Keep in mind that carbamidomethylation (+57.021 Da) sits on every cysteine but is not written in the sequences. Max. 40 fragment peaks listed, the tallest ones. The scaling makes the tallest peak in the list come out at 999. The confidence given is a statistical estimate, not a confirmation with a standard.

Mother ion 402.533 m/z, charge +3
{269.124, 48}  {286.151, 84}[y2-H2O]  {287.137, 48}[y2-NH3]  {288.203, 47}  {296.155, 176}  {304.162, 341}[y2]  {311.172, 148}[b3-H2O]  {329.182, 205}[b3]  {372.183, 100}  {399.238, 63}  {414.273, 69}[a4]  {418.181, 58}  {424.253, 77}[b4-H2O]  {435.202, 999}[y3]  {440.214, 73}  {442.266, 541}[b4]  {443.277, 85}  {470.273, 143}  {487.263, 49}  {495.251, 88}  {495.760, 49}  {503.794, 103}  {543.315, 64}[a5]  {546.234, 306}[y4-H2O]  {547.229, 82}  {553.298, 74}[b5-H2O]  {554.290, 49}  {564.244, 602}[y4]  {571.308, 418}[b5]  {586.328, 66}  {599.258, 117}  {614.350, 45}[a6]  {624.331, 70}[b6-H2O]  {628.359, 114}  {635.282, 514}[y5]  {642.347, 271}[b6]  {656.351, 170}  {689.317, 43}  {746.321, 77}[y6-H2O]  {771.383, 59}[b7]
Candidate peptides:
1. KAELEAEMER: 99%
PTMs: none | Theoretical neutral mass: 1204.5758 Da | Protein's organism: Myxococcus xanthus

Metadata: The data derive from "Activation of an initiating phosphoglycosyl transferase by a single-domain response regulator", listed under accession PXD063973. Derived from Myxococcus xanthus DK 1622. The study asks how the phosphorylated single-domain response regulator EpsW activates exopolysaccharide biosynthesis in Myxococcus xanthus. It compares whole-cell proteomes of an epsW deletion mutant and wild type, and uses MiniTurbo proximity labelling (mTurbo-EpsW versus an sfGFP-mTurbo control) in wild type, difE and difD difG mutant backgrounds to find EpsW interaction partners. Experimental condition: strain: DK1622 background; material: cells. Proteins were proteolysed with trypsin. Run on Orbitrap Exploris 480, fragmented with HCD.